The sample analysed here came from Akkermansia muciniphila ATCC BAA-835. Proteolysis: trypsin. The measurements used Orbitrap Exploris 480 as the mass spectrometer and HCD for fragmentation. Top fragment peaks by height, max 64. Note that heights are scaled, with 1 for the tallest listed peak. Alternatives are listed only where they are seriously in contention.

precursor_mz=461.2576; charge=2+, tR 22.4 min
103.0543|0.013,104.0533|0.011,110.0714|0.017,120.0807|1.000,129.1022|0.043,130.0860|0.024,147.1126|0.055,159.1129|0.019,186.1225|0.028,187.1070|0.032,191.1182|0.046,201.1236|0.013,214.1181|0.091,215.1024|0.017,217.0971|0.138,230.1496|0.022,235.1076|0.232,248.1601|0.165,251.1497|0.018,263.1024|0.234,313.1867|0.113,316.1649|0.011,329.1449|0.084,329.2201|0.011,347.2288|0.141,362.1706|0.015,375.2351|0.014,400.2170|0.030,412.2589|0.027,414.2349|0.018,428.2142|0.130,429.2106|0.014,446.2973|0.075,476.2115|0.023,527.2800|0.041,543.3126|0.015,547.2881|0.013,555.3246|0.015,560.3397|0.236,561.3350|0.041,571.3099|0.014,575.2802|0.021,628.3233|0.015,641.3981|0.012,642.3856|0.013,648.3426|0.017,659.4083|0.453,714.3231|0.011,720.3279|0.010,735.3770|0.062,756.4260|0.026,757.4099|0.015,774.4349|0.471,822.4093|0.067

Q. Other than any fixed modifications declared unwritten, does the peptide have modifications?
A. None to report.

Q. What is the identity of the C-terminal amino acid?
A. Lysine, written K.

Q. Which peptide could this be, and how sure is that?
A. FDVNVVTK
Probability correct: 0.99
Alternatives: none

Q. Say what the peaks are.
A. 120.08 (imm. F); 129.10 (y1-H2O); 130.09 (y1-NH3); 147.11 (y1); 186.12 (VN-CO internal); 201.12 (VT internal); 214.12 (VN internal); 215.10 (DV internal); 230.15 (y2-H2O); 235.11 (a2); 248.16 (y2); 263.10 (b2); 313.19 (VNV internal); 329.14 (DVN internal); 329.22 (y3-H2O); 347.23 (y3); 362.17 (b3); 414.23 (NVVT internal); 428.21 (DVNV internal); 446.30 (y4); 476.21 (b4); 543.31 (y5-NH3); 547.29 (a5); 560.34 (y5); 575.28 (b5); 641.40 (y6-H2O); 642.39 (y6-NH3); 659.41 (y6); 756.43 (y7-H2O); 757.41 (y7-NH3); 774.43 (y7)
Another precursor seems to contribute: VSSSWLSR/2 at m/z 461.24, with 187.11 (b2); 375.24 (y3); 648.34 (y5); 735.38 (y6); 822.41 (y7)